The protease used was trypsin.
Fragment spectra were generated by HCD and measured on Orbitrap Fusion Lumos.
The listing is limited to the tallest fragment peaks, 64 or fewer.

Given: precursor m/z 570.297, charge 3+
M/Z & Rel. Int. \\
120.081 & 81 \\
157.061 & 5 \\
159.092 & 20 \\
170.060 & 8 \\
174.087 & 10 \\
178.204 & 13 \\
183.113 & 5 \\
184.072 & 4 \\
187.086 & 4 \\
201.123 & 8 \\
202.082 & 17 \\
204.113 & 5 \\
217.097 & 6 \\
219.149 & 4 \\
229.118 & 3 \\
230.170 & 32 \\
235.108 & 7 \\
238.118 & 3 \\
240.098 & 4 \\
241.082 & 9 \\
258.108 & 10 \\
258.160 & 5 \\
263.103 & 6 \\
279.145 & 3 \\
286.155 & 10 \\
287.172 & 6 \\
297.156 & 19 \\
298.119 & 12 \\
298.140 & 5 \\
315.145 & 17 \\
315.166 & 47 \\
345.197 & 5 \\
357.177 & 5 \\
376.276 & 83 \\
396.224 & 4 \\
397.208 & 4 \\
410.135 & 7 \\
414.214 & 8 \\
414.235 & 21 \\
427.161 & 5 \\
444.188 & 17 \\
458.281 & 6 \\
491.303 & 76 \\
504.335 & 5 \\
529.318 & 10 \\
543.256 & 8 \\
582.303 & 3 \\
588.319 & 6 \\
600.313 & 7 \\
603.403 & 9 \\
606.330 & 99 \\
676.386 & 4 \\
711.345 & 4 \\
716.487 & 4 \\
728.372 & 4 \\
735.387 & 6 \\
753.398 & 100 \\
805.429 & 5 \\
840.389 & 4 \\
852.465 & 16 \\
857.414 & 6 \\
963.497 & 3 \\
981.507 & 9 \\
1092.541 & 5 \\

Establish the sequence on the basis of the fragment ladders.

Precursor m/z 570.297, charge 3+, neutral mass 1707.869 Da.

y ions, from the C-terminus, starting at water plus a proton (19.018):
y1 376.276: +357.258 = K(+229.16)
y2 491.303: +115.027 = D
y3 606.330: +115.027 = D
y4 753.398: +147.068 = F
y5 852.465: +99.067 = V
y6 981.507: +129.042 = E
From the final y ion to the full peptide (MH+): 727.37 = a stretch of undetermined residues

We read the b series from the N-terminus, starting from a proton (1.007):
b2 202.082: +201.075 = a gap that could be N + S
b3 315.166: +113.084 = L/I
b4 414.235: +99.069 = V
b5 600.313: +186.078 = W
b6 728.372: +128.059 = Q
b7 857.414: +129.042 = E

These singly charged ions give only part of the sequence: (201.075 Da)LVWQEVFDDK(tmt). Leu and Ile weigh the same, so both are written L.

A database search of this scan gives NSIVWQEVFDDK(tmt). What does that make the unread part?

201.075 = NS (calculated 201.075)
The peptide's calculated mass is 1707.867 Da.

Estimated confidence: 0.99
Fragment matches: imm F (120.081), imm W (159.092), a2 (174.087), int(SI-H2O) (183.113), b2-H2O (184.072), int(SI) (201.123), b2 (202.082), int(EV) (229.118), tag ion (230.170), int(FD-CO) (235.108), int(QE-H2O) (240.098), int(QE) (258.108), int(VW-CO) (258.160), int(FD) (263.103), int(VW) (286.155), a3 (287.172), b3-H2O (297.156), b3-NH3 (298.140), int(WQ) (315.145), b3 (315.166), int(QEV) (357.177), y1 (376.276), b4-H2O (396.224), b4-NH3 (397.208), int(VWQ) (414.214), b4 (414.235), int(WQE) (444.188), y2 (491.303), int(VWQE) (543.256), b5-H2O (582.303), y3-H2O (588.319), b5 (600.313), y3 (606.330), b6-NH3 (711.345), b6 (728.372), y4-H2O (735.387), y4 (753.398), b7-NH3 (840.389), y5 (852.465), b7 (857.414), y6-H2O (963.497), y6 (981.507), y7-NH3 (1092.541)